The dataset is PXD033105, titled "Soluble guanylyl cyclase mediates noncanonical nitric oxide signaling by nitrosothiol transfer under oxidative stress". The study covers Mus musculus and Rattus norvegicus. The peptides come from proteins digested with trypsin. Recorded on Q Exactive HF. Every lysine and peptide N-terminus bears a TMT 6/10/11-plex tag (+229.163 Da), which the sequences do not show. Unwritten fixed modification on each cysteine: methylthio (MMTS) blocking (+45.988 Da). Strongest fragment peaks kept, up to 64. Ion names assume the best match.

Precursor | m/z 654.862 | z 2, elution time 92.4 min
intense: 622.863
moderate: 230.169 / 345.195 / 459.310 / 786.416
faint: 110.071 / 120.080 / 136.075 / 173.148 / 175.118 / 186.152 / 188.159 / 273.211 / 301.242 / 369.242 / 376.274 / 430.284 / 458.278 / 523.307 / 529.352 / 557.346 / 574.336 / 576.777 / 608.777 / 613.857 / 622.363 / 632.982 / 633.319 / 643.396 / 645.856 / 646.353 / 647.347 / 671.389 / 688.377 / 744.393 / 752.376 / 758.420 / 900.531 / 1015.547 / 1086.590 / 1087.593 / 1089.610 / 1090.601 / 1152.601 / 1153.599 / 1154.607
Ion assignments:
376.274  y1 +K
523.307  y2 +M(+15.99)
752.376  y4 +ND
345.195  b1 +D
458.278  b2 +L
557.346  b3 +V
671.389  b4 +N
786.416  b5 +D
459.310  y2-CH4SO
574.336  y3-CH4SO
688.377  y4-CH4SO
900.531  y6-CH4SO
430.284  a2
529.352  a3
643.396  a4
758.420  a5
622.863  parent-CH4SO++
645.856  parent-H2O++
646.353  parent-NH3++
230.169  tag ion
Rank 1: DLVNDM(+15.99)K
How sure: confident, 99%
Modifications: oxidation on M6
Formula: C50[13C]8H99N11[15N]2O18S
Calculated mass: 1307.7161 Da
Intensity explained: 74%
Source protein: Annexin A5 (Anxa5, P14668)
Location: 62-68
Observed mass: 1307.709 Da
Order not shown by the fragments: none